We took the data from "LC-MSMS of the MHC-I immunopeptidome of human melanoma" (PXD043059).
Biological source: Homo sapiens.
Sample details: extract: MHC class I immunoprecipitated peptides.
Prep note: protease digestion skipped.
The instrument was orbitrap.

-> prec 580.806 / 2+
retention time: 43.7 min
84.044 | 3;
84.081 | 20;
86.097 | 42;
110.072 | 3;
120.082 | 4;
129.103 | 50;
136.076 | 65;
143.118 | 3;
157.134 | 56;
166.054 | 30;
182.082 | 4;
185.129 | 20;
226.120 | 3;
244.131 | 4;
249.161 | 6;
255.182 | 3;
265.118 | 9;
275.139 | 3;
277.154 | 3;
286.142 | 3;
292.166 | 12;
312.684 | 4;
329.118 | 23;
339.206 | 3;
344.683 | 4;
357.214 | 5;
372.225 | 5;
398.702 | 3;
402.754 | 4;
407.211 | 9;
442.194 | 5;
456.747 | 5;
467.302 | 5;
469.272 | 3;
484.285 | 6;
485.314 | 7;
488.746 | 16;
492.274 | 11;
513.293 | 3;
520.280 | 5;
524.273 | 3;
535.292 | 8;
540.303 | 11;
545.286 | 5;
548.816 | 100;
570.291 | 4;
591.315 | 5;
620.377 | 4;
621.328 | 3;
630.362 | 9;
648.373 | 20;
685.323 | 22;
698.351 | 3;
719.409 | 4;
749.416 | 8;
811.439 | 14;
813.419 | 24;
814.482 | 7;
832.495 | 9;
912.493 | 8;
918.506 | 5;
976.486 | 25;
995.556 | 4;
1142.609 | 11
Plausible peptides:
  ALYKDKIYM(ox) (very high)
Mods: oxidation on M9
Calculated mass: 1159.5947 Da
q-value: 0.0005
Source protein: Attractin (ATRN, O75882)
Matched peaks: imm Y = 136.076 | a2 = 157.134 | imm L/I = 86.097 | y1 = 166.054 | y7 = 976.486 | y6 = 813.419 | y2 = 329.118 | y5 = 685.323 | b2 = 185.129 | imm K-NH3 = 84.081 | y7(2+) = 488.746 | internal YK = 292.166 | y6(2+) = 407.211 | b7 = 832.495 | y2-CH4SO = 265.118 | y6-CH4SO = 749.416 | internal YKDK = 535.292 | b7-H2O = 814.482 | internal LY-CO = 249.161 | y8(2+) = 545.286 | internal KDK = 372.225 | internal DKI = 357.214 | b5 = 591.315 | y7-CH4SO(2+) = 456.747 | internal LYKD = 520.280 | y4 = 570.291 | b8 = 995.556 | b6 = 719.409 | internal KD = 244.131 | y5-CH4SO = 621.328 | internal LY = 277.154 | y6-NH3(2+) = 398.702